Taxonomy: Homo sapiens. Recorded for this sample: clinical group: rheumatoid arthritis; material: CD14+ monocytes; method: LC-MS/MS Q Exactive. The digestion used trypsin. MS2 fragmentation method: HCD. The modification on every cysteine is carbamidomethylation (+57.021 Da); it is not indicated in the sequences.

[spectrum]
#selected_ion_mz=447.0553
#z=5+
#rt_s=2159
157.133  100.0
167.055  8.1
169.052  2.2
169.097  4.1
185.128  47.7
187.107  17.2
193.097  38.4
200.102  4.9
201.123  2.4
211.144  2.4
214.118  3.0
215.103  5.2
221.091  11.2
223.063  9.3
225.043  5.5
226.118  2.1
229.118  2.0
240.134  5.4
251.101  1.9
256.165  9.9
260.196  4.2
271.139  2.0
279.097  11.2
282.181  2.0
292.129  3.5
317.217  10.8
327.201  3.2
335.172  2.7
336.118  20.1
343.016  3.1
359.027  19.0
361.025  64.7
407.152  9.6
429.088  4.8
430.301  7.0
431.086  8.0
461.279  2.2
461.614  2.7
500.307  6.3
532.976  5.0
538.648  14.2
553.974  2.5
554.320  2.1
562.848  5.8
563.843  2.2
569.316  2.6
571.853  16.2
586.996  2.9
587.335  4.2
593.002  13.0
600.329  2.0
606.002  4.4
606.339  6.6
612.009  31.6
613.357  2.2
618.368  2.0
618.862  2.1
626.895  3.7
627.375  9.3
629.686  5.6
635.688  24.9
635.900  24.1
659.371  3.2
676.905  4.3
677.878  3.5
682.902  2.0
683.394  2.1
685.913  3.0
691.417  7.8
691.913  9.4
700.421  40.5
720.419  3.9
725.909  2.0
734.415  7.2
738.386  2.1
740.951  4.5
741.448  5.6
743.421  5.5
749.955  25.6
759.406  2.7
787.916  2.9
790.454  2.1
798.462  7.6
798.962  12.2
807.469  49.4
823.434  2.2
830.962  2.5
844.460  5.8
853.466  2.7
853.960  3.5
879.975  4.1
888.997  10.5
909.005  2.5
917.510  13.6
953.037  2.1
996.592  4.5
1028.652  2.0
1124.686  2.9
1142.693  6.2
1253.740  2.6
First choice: ALAAAGYDVEKNNSRIKLGLK
Conf.: 50%
Other possibilities: ALAAAGYDVEKNNSRIKLGIK 50%
I/L variants: identical fragment masses.
What each peak is under the best match: {"260.196": "y2", "317.217": "y3", "430.301": "y4", "1028.652": "y9", "1142.693": "y10", "571.853": "y10^2", "635.900": "y11^2", "700.421": "y12^2", "749.955": "y13^2", "500.307": "y13^3", "807.469": "y14^2", "538.648": "y14^3", "888.997": "y15^2", "593.002": "y15^3", "917.510": "y16^2", "612.009": "y16^3", "953.037": "y17^2", "635.688": "y17^3", "659.371": "y18^3", "185.128": "b2", "256.165": "b3", "327.201": "b4", "1124.686": "y10-H2O", "562.848": "y10-H2O^2", "626.895": "y11-H2O^2", "691.417": "y12-H2O^2", "691.913": "y12-NH3^2", "740.951": "y13-H2O^2", "741.448": "y13-NH3^2", "798.462": "y14-H2O^2", "798.962": "y14-NH3^2", "909.005": "y16-NH3^2", "157.133": "a2", "187.107": "internal DV-CO", "193.097": "internal GY-CO", "200.102": "internal AAG", "201.123": "internal VE-CO", "214.118": "internal AAA", "215.103": "internal DV", "221.091": "internal GY", "229.118": "internal VE", "251.101": "internal YD-CO", "271.139": "internal AAAG", "279.097": "internal YD", "292.129": "internal AGY", "336.118": "internal GYD", "407.152": "internal AGYD"}